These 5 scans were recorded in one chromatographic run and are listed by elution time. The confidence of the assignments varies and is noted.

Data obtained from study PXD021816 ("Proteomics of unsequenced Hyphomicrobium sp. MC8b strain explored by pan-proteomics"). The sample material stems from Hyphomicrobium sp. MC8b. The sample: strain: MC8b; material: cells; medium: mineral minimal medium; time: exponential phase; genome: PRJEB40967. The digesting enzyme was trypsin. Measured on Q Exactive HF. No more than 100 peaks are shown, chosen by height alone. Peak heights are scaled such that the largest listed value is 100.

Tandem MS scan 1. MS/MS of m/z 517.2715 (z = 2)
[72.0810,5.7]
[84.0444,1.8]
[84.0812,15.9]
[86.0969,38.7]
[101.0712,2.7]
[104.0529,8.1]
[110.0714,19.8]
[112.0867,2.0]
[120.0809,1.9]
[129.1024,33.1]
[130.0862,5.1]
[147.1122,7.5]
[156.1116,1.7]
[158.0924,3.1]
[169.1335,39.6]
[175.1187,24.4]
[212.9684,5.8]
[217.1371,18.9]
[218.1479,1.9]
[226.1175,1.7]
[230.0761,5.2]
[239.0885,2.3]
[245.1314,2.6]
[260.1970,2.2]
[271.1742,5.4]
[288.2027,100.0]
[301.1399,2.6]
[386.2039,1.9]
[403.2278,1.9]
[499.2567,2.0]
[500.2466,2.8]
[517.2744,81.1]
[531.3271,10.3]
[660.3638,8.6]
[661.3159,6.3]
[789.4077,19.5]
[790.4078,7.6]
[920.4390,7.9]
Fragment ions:
- 147.1122: y1
- 531.3271: y4
- 660.3638: y5
- 789.4077: y6
- 920.4390: y7
- 245.1314: b2
- 129.1024: y1-H2O
- 130.0862: y1-NH3
- 386.2039: y6-H2O^2
- 217.1371: a2
- 72.0810: imm(V)
- 84.0444: imm(E-H2O)
- 84.0812: imm(K-NH3)
- 86.0969: imm(L/I)
- 104.0529: imm(M)
- 112.0867: imm(R-NH3)
- 790.4078: y6 isotope
Proposed peptide: LMEEVREK
Probability: 90%
Could also be: none in contention
Modified residues: none | Precursor neutral mass: 1032.528 Da | Residues whose order the peaks leave open: V5-E7

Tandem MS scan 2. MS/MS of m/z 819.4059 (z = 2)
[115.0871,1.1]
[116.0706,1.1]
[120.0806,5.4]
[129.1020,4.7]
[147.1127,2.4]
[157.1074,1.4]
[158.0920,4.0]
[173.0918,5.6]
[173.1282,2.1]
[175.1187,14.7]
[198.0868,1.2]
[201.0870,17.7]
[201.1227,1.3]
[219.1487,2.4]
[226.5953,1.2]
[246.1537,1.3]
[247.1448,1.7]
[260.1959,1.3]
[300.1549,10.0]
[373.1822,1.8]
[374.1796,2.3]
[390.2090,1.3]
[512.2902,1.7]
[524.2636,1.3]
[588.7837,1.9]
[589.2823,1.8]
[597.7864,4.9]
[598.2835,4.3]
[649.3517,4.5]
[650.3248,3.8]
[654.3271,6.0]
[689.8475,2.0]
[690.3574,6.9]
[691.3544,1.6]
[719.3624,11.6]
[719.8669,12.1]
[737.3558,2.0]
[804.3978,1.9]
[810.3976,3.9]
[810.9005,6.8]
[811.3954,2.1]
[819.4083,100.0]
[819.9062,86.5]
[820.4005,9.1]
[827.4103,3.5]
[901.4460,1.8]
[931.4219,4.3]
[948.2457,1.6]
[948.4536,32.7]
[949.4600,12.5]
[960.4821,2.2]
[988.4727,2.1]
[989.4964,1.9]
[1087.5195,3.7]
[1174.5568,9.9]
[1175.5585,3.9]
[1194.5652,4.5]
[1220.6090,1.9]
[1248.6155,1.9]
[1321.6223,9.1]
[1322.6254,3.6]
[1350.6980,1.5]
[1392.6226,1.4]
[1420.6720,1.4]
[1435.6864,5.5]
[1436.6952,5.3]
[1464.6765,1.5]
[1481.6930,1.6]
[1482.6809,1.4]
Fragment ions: none
Proposed peptide: unidentified
Precursor neutral mass: 1636.797 Da

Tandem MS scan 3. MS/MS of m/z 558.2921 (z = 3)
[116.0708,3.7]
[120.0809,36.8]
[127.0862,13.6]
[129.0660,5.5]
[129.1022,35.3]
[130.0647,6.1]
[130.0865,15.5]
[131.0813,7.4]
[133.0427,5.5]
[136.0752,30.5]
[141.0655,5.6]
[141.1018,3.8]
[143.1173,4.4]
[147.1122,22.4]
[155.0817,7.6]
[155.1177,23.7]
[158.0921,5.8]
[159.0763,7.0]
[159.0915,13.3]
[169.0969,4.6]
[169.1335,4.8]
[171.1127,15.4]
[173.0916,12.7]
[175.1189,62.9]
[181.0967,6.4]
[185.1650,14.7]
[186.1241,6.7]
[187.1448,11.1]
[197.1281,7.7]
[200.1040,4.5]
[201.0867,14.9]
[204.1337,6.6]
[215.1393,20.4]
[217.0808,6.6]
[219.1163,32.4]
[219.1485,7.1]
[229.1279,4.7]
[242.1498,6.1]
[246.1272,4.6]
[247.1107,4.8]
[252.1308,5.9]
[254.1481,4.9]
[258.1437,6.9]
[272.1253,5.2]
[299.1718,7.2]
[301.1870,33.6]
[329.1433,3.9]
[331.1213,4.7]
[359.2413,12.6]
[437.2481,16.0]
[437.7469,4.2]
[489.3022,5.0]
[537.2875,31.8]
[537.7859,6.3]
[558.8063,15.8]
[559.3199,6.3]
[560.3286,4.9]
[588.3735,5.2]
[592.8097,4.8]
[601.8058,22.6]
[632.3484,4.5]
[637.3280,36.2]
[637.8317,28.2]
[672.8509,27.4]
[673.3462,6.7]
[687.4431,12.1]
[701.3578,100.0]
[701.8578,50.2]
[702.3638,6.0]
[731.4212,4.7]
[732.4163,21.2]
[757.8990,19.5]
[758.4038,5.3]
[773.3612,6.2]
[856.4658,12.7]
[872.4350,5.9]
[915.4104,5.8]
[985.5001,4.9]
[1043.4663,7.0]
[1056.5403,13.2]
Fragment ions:
- 175.1189: y1
- 359.2413: y3
- 437.2481: y8^2
- 537.2875: y10^2
- 601.8058: y11^2
- 637.3280: y12^2
- 672.8509: y13^2
- 701.3578: y14^2
- 757.8990: y15^2
- 159.0763: b2
- 158.0921: y1-NH3
- 229.1279: y2-NH3
- 856.4658: y8-NH3
- 985.5001: y9-NH3
- 1056.5403: y10-NH3
- 592.8097: y11-H2O^2
- 141.0655: b2-H2O
- 254.1481: b3-H2O
- 131.0813: a2
- 129.0660: internal GA
- 143.1173: internal LG-CO
- 171.1127: internal LG
- 173.0916: internal AE-CO
- 187.1448: internal TL-CO
- 197.1281: internal TL-H2O
- 200.1040: internal GAA
- 201.0867: internal AE
- 215.1393: internal TL
- 217.0808: internal ES
- 242.1498: internal LGA
- 272.1253: internal AAE
- 329.1433: internal GAAE
- 437.7469: y8^2 isotope
- 537.7859: y10^2 isotope
- 637.8317: y12^2 isotope
- 673.3462: y13^2 isotope
- 701.8578: y14^2 isotope
- 702.3638: y14^2 2nd isotope
- 758.4038: y15^2 isotope
Proposed peptide: GTLGAAEAESARAEIAR
Probability: 99%
Could also be: none in contention
Modified residues: none | Precursor neutral mass: 1671.854 Da | Residues whose order the peaks leave open: G1-T2, A8-E9, S10-E14, I15-A16

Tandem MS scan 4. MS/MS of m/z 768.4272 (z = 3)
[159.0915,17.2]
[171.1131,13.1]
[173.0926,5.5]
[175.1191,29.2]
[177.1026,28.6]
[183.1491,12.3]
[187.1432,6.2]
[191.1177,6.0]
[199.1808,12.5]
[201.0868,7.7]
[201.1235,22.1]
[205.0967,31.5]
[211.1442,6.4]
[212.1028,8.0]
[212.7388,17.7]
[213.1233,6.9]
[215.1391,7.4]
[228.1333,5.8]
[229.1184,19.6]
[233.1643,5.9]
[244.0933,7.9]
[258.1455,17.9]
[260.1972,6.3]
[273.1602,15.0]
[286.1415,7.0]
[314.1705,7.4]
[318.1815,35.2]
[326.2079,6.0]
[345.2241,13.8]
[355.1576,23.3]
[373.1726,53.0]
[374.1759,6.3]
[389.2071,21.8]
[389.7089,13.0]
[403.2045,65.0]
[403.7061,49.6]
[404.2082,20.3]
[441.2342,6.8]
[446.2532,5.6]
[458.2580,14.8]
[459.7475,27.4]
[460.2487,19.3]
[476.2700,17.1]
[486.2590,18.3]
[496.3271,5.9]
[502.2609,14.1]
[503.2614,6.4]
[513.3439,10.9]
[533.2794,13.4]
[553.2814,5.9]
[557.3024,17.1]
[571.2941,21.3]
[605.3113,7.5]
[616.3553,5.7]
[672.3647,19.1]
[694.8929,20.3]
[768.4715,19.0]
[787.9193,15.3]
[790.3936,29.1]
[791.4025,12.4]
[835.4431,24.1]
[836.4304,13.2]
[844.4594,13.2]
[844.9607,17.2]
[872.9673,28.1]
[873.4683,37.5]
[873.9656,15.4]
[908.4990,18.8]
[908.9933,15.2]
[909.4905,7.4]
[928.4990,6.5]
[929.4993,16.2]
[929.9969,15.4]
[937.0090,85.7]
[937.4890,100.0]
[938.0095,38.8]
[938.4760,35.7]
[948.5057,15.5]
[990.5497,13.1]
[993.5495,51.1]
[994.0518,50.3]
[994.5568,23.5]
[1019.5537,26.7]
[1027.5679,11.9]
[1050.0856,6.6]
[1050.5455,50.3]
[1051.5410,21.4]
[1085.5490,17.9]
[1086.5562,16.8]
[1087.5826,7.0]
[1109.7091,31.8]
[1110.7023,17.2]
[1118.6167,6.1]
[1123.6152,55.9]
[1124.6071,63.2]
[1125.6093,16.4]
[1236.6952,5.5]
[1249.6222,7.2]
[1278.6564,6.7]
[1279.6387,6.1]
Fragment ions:
- 513.3439: y4
- 990.5497: y8
- 694.8929: y11^2
- 787.9193: y13^2
- 844.4594: y14^2
- 908.4990: y16^2
- 937.0090: y17^2
- 993.5495: y18^2
- 1050.0856: y19^2
- 1123.6152: y20^2
- 205.0967: b2
- 318.1815: b3
- 616.3553: b7
- 496.3271: y4-NH3
- 928.4990: y17-NH3^2
- 177.1026: a2
- 228.1333: internal LGG
- 844.9607: y14^2 isotope
- 908.9933: y16^2 isotope
- 909.4905: y16^2 2nd isotope
- 994.0518: y18^2 isotope
- 994.5568: y18^2 2nd isotope
Proposed peptide: GFILGGAIADRLEC[+57.0215]GFIPIRK
Probability: 99%
Could also be: none in contention
Modified residues: carbamidomethylation on C14 | Precursor neutral mass: 2302.260 Da | Residues whose order the peaks leave open: G6-A7, A9-D10, R11-E13, C14-I17, P18-K21
Likely interfering peptide: SGIDILFANESEIK (2+, m/z 768.40): b3 258.1455, y2 260.1972, b4 373.1726, y4 476.2700, y5 605.3113, y7 790.3936, y9 1050.5455, y11 1278.6564

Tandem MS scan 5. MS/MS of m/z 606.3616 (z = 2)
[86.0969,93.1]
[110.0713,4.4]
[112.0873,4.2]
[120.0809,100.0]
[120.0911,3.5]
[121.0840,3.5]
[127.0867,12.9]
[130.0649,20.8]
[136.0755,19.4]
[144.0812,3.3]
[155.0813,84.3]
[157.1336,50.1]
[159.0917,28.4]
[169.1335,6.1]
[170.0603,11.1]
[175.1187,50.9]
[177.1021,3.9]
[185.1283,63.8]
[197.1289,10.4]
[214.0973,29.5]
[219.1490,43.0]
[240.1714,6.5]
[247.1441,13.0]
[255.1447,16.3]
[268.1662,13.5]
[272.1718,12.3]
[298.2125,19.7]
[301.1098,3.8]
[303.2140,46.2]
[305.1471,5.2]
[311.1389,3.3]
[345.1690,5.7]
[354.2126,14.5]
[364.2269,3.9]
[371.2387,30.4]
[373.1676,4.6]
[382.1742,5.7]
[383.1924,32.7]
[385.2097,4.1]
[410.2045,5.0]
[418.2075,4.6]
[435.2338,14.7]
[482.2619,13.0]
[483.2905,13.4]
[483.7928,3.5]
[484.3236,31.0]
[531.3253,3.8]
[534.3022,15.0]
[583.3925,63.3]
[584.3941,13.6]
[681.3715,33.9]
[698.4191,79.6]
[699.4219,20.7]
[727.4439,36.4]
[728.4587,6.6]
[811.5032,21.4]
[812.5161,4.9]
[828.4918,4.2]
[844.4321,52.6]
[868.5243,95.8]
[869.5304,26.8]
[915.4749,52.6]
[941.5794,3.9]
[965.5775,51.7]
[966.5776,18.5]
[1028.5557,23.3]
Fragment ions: none
Proposed peptide: unknown
Precursor neutral mass: 1210.709 Da